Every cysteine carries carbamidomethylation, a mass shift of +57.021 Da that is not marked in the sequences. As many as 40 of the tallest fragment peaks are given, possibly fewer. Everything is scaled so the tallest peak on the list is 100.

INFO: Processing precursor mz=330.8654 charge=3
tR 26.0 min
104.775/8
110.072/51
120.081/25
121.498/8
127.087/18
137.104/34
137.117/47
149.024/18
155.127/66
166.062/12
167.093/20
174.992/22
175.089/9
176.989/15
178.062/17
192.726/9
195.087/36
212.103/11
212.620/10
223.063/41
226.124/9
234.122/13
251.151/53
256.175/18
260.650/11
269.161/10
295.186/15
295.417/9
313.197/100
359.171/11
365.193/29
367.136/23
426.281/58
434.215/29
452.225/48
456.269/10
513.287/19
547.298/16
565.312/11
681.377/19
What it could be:
  LHNSLIGTK[Label:13C(6)15N(2)] | 0.99
Mods: a heavy SILAC label on K9
Formula: C37[13C]6H75N11[15N]2O13
Monoisotopic mass: 989.5749 Da
Explained intensity: 55%
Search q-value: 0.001
Protein match: Vigilin (HDLBP, Q00341)
Organism: Homo sapiens
Measured neutral mass: 989.574 Da
Labelled peaks: imm H (110.072); y1-H2O (137.117); y1 (155.127); b2 (251.151); y2 (256.175); y3-H2O (295.186); y3 (313.197); b3 (365.193); y4 (426.281); b4-H2O (434.215); b4 (452.225); b5-H2O (547.298); b5 (565.312)

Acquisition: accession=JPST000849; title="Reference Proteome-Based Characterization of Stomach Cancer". The biological material was derived from Homo sapiens. Experimental condition: strain: MKN-45; material: cells; health: stomach cancer; fraction: fraction 7. Cleavage enzyme: trypsin. Acquired on Q Exactive with HCD.